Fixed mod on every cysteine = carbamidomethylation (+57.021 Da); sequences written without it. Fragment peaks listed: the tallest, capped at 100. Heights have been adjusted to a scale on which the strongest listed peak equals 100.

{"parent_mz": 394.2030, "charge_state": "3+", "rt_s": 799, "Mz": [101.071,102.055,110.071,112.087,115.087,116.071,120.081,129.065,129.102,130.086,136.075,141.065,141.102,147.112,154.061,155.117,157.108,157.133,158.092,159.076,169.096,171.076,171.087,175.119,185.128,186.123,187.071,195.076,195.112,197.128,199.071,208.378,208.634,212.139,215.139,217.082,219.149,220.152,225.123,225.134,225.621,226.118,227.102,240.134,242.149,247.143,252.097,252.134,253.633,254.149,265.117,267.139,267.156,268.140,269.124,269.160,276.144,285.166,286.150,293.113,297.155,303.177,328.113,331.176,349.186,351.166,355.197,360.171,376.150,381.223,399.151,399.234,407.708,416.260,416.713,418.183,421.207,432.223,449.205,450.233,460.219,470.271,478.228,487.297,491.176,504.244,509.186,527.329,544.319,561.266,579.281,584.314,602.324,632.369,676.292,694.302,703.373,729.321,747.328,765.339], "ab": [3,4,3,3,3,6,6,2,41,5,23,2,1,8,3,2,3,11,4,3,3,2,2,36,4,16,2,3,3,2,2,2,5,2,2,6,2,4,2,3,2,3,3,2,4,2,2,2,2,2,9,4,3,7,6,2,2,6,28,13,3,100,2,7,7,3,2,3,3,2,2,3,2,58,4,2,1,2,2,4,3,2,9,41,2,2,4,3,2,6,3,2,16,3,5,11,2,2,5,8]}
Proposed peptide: SKYEADAIQR
ID confidence: probable, 90%
Molecular formula: C50H81N15O18
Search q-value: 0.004
Protein: Myosin-7B (MYH7B, A7E2Y1)
Observed mass: 1179.587 Da
Order taken from the database: S1-Y3, E4-A5
Peak annotations: imm. Q = 101.071, imm. E = 102.055, imm. R-NH3 = 112.087, imm. Y = 136.075, y1-H2O = 157.108, AI-CO internal = 157.133, y1-NH3 = 158.092, AD-CO internal = 159.076, y1 = 175.119, AI internal = 185.128, AD internal = 187.071, y3^2 = 208.634, IQ internal = 242.149, YE-CO internal = 265.117, y7^3 = 268.140, y2-H2O = 285.166, y2-NH3 = 286.150, YE internal = 293.113, y2 = 303.177, y3-NH3 = 399.234, y3 = 416.260, KYE internal = 421.207, y4-NH3 = 470.271, y4 = 487.297, b5-H2O = 561.266, b5 = 579.281, y5-H2O = 584.314, y5 = 602.324, b6-H2O = 676.292, b6 = 694.302, b7-H2O = 747.328, b7 = 765.339

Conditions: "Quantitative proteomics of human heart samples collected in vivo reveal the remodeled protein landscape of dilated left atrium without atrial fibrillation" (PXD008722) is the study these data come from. The sample was taken from Homo sapiens. Deep label-free proteomics of cardiac biopsies taken during mitral valve surgery from patients with mitral valve regurgitation and dilated left atrium but no atrial fibrillation, comparing right atrium, left atrium and left ventricle. These runs cover only right atrial biopsies from three individuals, each pre-fractionated into 12 high-pH fractions. Digestion of the proteins employed trypsin. Data were collected with HCD fragmentation on Q Exactive.